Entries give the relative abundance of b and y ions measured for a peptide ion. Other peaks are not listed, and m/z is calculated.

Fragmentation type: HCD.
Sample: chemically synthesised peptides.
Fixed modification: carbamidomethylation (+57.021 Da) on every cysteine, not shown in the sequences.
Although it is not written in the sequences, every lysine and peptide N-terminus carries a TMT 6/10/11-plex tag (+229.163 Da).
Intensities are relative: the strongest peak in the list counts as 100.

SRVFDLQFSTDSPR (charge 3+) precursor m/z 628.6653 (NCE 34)
> 175.119 14 y_1
> 237.155 4 b_2 2+
> 272.172 7 y_2
> 286.690 1 b_3 2+
> 359.204 70 y_3
> 417.737 100 b_5 2+
> 474.231 2 y_4
> 538.309 30 b_7 2+
> 575.278 9 y_5
> 611.843 13 b_8 2+
> 655.359 9 b_9 2+
> 662.310 22 y_6
> 705.883 3 b_10 2+
> 719.440 1 b_4
> 763.396 64 b_11 2+
> 806.912 10 b_12 2+
> 809.379 18 y_7
> 834.467 4 b_5
> 855.438 2 b_13 2+
> 937.437 5 y_8
> 947.551 3 b_6
> 1050.521 13 y_9
> 1075.610 3 b_7

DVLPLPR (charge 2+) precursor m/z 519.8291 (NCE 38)
> 175.119 26 y_1
> 272.172 20 y_2
> 345.197 38 b_1
> 385.256 1 y_3
> 444.266 37 b_2
> 482.309 27 y_4
> 557.350 100 b_3
> 595.393 12 y_5
> 654.402 23 b_4
> 694.461 45 y_6
> 767.486 43 b_5

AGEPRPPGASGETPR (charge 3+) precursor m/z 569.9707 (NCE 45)
> 175.119 41 y_1
> 272.172 23 y_2
> 301.207 23 b_1
> 358.229 33 b_2
> 370.716 9 b_5 2+
> 373.219 20 y_3
> 436.217 13 y_9 2+
> 484.743 20 y_10 2+
> 487.271 100 b_3
> 496.280 5 b_8 2+
> 502.262 2 y_4
> 531.798 3 b_9 2+
> 559.283 8 y_5
> 575.314 5 b_10 2+
> 584.324 6 b_4
> 603.825 13 b_11 2+
> 611.320 26 y_12 2+
> 646.315 11 y_6
> 668.346 14 b_12 2+
> 704.352 3 y_14 2+
> 717.353 9 y_7
> 718.870 1 b_13 2+
> 774.374 28 y_8
> 871.427 43 y_9
> 968.480 59 y_10
> 1206.643 2 b_11
> 1335.685 1 b_12

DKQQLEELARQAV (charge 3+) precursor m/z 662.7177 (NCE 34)
> 118.086 13 y_1
> 189.123 11 y_2
> 317.182 4 y_3
> 345.197 54 b_1
> 351.731 24 b_2 2+
> 415.760 44 b_3 2+
> 473.283 7 y_4
> 479.790 100 b_4 2+
> 536.332 51 b_5 2+
> 544.320 16 y_5
> 600.853 61 b_6 2+
> 665.374 86 b_7 2+
> 702.455 1 b_2
> 721.916 34 b_8 2+
> 757.435 24 b_9 2+
> 786.447 17 y_7
> 821.478 27 y_12 2+
> 830.514 3 b_3
> 835.486 6 b_10 2+
> 899.515 1 b_11 2+
> 1028.573 13 y_9
> 1156.632 6 y_10
> 1284.691 3 y_11

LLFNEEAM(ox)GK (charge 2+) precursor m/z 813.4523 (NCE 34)
> 343.254 100 b_1
> 376.276 23 y_1
> 433.297 42 y_2
> 456.338 70 b_2
> 580.333 7 y_3
> 603.407 34 b_3
> 651.370 11 y_4
> 717.450 23 b_4
> 780.412 10 y_5
> 846.492 26 b_5
> 909.455 5 y_6
> 975.535 21 b_6
> 1023.498 7 y_7
> 1046.572 16 b_7
> 1170.566 7 y_8
> 1193.607 4 b_8
> 1283.650 7 y_9

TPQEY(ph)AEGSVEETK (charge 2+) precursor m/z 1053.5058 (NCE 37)
> 331.218 100 b_1
> 376.276 38 y_1
> 477.323 39 y_2
> 556.329 16 b_3
> 606.366 27 y_3
> 685.372 22 b_4
> 735.409 29 y_4
> 834.477 12 y_5
> 888.401 11 y_13 2+
> 921.509 10 y_6
> 928.401 9 b_5
> 978.531 36 y_7
> 999.439 5 b_6
> 1107.573 14 y_8
> 1128.481 6 b_7
> 1178.610 16 y_9
> 1272.535 2 b_9
> 1421.640 7 y_10
> 1500.646 2 b_11
> 1550.682 3 y_11
> 1629.688 3 b_12
> 1775.794 12 y_13

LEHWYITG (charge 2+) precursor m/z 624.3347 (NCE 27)
> 177.087 8 y_2
> 290.171 6 y_3
> 343.254 2 b_1
> 398.221 59 b_4 2+
> 453.234 2 y_4
> 472.297 5 b_2
> 479.753 100 b_5 2+
> 536.295 47 b_6 2+
> 586.819 15 b_7 2+
> 609.356 37 b_3
> 776.373 1 y_6
> 795.435 11 b_4
> 958.498 8 b_5
> 1071.583 2 b_6

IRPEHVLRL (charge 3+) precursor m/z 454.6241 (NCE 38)
> 132.102 6 y_1
> 250.181 26 b_2 2+
> 250.681 5 y_4 2+
> 288.203 20 y_2
> 298.708 3 b_3 2+
> 319.211 18 y_5 2+
> 343.254 23 b_1
> 363.229 41 b_4 2+
> 401.287 29 y_3
> 431.758 100 b_5 2+
> 432.259 46 y_7 2+
> 481.293 82 b_6 2+
> 499.355 4 b_2
> 500.355 52 y_4
> 510.309 9 y_8 2+
> 537.835 46 b_7 2+
> 637.414 33 y_5
> 725.451 3 b_4
> 766.457 6 y_6
> 862.510 6 b_5
> 863.510 25 y_7

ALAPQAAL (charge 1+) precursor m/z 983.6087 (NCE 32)
> 301.207 24 b_1
> 414.291 59 b_2
> 485.328 100 b_3
> 499.287 21 y_5
> 570.325 4 y_6
> 582.381 3 b_4
> 710.440 19 b_5
> 781.477 20 b_6
> 852.514 14 b_7

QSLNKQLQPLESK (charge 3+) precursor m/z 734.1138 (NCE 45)
> 358.229 65 b_1
> 376.276 70 y_1
> 445.261 48 b_2
> 463.308 80 y_2
> 515.326 38 b_5 2+
> 558.345 26 b_3
> 579.356 70 b_6 2+
> 592.350 50 y_3
> 635.898 30 b_7 2+
> 672.388 46 b_4
> 699.927 25 b_8 2+
> 705.434 26 y_4
> 802.487 100 y_5
> 930.546 10 y_6
> 1029.646 7 b_5
> 1043.630 7 y_7
> 1157.704 12 b_6